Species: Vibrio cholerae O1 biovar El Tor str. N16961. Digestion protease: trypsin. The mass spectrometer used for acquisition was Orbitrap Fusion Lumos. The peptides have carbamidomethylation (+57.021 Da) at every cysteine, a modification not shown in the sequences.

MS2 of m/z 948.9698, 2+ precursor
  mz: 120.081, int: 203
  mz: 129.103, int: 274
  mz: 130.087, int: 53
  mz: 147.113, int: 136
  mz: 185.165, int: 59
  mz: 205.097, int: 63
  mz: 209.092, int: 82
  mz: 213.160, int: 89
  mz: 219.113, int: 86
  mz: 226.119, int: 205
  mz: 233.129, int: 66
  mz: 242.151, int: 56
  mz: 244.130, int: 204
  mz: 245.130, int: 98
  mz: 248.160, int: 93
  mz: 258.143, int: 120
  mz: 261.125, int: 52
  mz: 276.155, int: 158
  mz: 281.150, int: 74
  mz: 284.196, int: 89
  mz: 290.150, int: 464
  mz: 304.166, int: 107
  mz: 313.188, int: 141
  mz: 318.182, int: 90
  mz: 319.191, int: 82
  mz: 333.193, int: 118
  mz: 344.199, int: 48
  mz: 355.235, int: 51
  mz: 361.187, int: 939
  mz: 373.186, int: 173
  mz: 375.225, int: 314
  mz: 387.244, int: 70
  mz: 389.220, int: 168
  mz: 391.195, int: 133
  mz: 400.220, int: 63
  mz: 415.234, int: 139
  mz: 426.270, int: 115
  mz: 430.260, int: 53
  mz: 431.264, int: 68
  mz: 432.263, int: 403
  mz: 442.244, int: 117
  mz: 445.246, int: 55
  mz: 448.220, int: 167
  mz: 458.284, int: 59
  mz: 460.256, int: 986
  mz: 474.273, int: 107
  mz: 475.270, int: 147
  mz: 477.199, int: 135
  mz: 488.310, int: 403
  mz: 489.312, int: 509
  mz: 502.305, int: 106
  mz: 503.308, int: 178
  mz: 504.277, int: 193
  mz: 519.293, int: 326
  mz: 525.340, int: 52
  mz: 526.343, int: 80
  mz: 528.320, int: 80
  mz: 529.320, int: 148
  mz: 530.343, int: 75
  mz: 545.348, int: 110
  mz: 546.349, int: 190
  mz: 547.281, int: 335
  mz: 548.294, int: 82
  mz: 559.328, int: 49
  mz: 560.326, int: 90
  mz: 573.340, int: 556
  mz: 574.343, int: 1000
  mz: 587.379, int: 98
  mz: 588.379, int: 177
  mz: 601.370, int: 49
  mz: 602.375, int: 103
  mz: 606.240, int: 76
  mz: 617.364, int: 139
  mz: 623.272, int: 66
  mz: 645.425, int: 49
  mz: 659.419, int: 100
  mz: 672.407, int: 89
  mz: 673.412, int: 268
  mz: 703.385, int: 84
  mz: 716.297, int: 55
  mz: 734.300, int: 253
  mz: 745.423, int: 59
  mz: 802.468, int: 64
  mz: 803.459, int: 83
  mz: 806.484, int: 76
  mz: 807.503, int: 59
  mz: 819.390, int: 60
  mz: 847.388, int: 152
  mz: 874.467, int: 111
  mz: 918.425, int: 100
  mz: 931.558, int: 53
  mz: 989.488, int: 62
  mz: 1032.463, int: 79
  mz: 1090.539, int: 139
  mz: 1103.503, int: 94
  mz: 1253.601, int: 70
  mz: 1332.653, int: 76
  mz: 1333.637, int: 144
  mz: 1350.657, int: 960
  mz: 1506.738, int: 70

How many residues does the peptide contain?
Residue count: 17.

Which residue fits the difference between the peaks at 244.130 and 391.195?
They sit 147.065 apart, and that matches phenylalanine (F) (residue mass 147.068).

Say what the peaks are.
m/z 147.113: y1
m/z 248.160: y2
m/z 504.277: y5
m/z 617.364: y6
m/z 745.423: y7
m/z 874.467: y8
m/z 989.488: y9
m/z 1090.539: y10
m/z 1253.601: y11
m/z 1350.657: y12
m/z 1506.738: y14
m/z 244.130: b2
m/z 391.195: b3
m/z 448.220: b4
m/z 547.281: b5
m/z 129.103: y1-H2O
m/z 130.087: y1-NH3
m/z 415.234: y4-H2O
m/z 1332.653: y12-H2O
m/z 1333.637: y12-NH3
m/z 226.119: b2-H2O
m/z 373.186: b3-H2O
m/z 519.293: a5
m/z 304.166: internal FGV
m/z 313.188: internal QIA
m/z 333.193: internal KFG
m/z 432.263: internal KFGV
m/z 477.199: internal PYTD
m/z 606.240: internal PYTDE
m/z 734.300: internal PYTDEQ
m/z 120.081: F immonium

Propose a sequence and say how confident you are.
DKFGVPYTDEQIANATK
Estimated probability: 0.99

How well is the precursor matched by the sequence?
Theoretical m/z = 948.9705, thus error = -0.8 ppm.

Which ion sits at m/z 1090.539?
m/z 1090.539 is assigned as y10, that is, the last 10 residues (TDEQIANATK), charge 1+.

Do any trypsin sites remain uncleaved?
1, C-terminal to K2.

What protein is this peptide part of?
Cytochrome c oxidase, subunit CcoO (VC_1441, Q9KS20), residues 167 to 183.